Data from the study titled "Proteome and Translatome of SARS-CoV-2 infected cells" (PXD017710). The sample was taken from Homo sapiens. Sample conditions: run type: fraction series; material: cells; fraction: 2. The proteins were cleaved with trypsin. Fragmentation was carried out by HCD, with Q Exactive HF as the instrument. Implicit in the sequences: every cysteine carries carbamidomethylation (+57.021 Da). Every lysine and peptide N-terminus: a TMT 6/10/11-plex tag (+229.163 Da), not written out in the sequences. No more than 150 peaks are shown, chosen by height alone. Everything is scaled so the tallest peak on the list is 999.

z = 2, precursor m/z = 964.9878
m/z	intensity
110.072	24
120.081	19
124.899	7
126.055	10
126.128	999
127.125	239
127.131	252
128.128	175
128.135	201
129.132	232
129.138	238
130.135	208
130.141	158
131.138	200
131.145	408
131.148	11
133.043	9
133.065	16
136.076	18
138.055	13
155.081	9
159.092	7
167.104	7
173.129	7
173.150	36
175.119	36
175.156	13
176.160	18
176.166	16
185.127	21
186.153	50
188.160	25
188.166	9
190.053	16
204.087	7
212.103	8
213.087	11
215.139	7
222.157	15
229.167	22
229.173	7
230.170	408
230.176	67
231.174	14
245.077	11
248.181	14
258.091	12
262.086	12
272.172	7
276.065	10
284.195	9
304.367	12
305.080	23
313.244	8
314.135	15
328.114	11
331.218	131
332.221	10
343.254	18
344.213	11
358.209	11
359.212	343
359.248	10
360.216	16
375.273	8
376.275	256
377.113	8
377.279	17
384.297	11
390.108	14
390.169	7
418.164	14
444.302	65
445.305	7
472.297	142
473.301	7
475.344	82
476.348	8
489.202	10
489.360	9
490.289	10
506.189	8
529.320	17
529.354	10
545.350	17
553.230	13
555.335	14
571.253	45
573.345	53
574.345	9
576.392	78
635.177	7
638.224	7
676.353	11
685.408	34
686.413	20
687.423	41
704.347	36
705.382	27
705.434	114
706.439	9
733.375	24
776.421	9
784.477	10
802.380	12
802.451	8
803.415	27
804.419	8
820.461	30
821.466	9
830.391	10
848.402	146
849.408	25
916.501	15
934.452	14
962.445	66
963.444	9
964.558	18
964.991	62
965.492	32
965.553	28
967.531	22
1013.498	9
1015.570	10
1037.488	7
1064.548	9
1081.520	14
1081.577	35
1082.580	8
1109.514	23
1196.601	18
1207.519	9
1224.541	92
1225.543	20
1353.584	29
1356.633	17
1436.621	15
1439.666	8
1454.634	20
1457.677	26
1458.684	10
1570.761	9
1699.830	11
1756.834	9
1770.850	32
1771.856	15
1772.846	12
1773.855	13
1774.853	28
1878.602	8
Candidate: EITCDNFDETVK
How sure: 99%
Calculated mass: 1927.9603 Da | Precursor error: +0.4 ppm | Explained intensity: 84% | Backbone bonds with an ion: 11 of 11 | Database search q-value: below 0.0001 | Protein match: Structural maintenance of chromosomes flexible hinge domain-containing protein 1 (SMCHD1, A6NHR9) | Residues: 81-92 | Taxon: Homo sapiens | Measured neutral mass: 1927.961 Da
Peak labels: immonium F 120.081, reporter ion 126.128, reporter ion 127.125, reporter ion 127.131, reporter ion 128.128, reporter ion 128.135, reporter ion 129.132, reporter ion 129.138, reporter ion 130.135, reporter ion 130.141, reporter ion 131.138, reporter ion 131.145, reporter ion 131.148, immonium C(cam) 133.043, int IT 215.139, cleaved tag 230.170, cleaved tag M+1 231.174, int DE 245.077, int TC 262.086, int CD 276.065, a1 331.218, a1 M+1 332.221, b1 359.212, y1-NH3 359.248, b1 M+1 360.216, y1 376.275, int TCD 377.113, y1 M+1 377.279, int CDN 390.108, a2 444.302, a2 M+1 445.305, b2 472.297, b2 M+1 473.301, y2 475.344, y2 M+1 476.348, int NFDE 506.189, a3 545.350, b3-H2O 555.335, b3 573.345, b3 M+1 574.345, y3 576.392, y4-H2O 687.423, a4 705.382, y4 705.434, y4 M+1 706.439, b4 733.375, y5-H2O 802.451, y5 820.461, y5 M+1 821.466, b5-H2O 830.391, b5 848.402, b5 M+1 849.408, a6 934.452, b6 962.445, b6 M+1 963.444, p(2+) 964.991, p(2+) M+1 965.492, y6 967.531, y7-NH3 1064.548, a7 1081.520, y7 1081.577, y7 M+1 1082.580, b7 1109.514, y8 1196.601, b8-NH3 1207.519, b8 1224.541, b8 M+1 1225.543, b9 1353.584, y9 1356.633, b10-H2O 1436.621, y10-H2O 1439.666, b10 1454.634, y10 1457.677, y10 M+1 1458.684, y11 1570.761